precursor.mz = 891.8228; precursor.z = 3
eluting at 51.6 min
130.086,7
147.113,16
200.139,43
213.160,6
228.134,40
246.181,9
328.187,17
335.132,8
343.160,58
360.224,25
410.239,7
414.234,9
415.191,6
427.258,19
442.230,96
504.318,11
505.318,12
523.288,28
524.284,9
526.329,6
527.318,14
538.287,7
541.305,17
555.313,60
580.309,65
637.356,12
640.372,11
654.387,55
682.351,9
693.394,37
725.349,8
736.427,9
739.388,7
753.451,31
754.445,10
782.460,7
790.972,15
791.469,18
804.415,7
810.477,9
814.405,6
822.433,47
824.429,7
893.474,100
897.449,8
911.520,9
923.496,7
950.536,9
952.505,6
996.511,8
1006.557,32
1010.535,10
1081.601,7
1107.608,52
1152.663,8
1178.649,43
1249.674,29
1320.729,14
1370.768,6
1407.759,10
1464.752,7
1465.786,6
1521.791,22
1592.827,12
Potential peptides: {"NIDVIVVGTGLAGGSAAATLAELGYNVK": "99%"}
Modifications: none
Calculated monoisotopic mass: 2672.4385 Da
Share of listed intensity explained: 81%
Bond coverage: 23 of 27
Protein's organism: Cellulophaga lytica
Precursor neutral mass: 2672.447 Da
Peak assignments:
| m/z | ion |
|---|---|
| 130.09 | y1-NH3 |
| 147.11 | y1 |
| 200.14 | a2 |
| 213.16 | internal-VI |
| 228.13 | b2 |
| 246.18 | y2 |
| 328.19 | internal-IDV |
| 343.16 | b3 |
| 360.22 | y3 |
| 414.23 | a4 |
| 427.26 | internal-DVIV |
| 442.23 | b4 |
| 523.29 | y4 |
| 527.32 | a5 |
| 538.29 | b5-NH3 |
| 555.31 | b5 |
| 580.31 | y5 |
| 637.36 | b6-NH3 |
| 654.39 | b6 |
| 693.39 | y6 |
| 736.43 | b7-NH3 |
| 753.45 | b7 |
| 810.48 | b8 |
| 822.43 | y7 |
| 893.47 | y8 |
| 911.52 | b9 |
| 923.50 | y20-H2O 2+ |
| 950.54 | b10-H2O |
| 1006.56 | y9 |
| 1010.54 | y22 2+ |
| 1107.61 | y10 |
| 1152.66 | b12 |
| 1178.65 | y11 |
| 1249.67 | y12 |
| 1407.76 | y14 |
| 1521.79 | y16 |
| 1592.83 | y17 |

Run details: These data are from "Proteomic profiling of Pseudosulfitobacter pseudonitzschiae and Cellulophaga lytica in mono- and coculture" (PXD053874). Species in the dataset: Cellulophaga lytica and Pseudosulfitobacter pseudonitzschiae. Sample details: material: cells from agar colonies; medium: RMAR agar (1.2% agar). Digested with trypsin. MS2 spectra: HCD, acquired on Orbitrap Exploris 480.